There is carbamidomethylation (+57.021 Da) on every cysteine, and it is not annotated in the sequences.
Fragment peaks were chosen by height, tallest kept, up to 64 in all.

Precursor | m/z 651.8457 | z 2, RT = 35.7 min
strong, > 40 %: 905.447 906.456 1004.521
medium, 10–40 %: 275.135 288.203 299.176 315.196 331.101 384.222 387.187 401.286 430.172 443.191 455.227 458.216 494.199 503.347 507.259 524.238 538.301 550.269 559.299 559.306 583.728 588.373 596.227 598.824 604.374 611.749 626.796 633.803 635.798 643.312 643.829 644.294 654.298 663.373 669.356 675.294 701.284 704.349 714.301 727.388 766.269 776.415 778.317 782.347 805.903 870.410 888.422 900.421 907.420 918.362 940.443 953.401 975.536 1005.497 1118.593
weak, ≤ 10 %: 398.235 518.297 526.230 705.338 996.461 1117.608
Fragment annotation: y(2) (288.203); y(3) (401.286); y(6) (776.415); y(7) (905.447); y(8) (1004.521); y(9) (1117.608); y(9)++ (559.306); b(3) (299.176); b(4) (398.235); y(7)-NH3 (888.422)
Sequence: NAIVECNTIIR (0.99)
Mods: only the fixed ones; Chemical formula: C54H95N17O18S; Theoretical neutral mass: 1301.6762 Da; Error: +0.5 ppm; Explained intensity: 26%; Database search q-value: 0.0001; Order not shown by the fragments: N1-A2, C6-T8, I10-R11

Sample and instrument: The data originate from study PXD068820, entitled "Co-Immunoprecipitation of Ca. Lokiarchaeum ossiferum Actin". The sample under study is from Candidatus Lokiarchaeum ossiferum. Experimental condition: material: formaldehyde-crosslinked cell lysate; treatment: anti-Lokiactin antibody pull-down; extract: immunoprecipitation, on-bead digest. The digestion used trypsin. The mass spectrometer used for acquisition was timsTOF HT.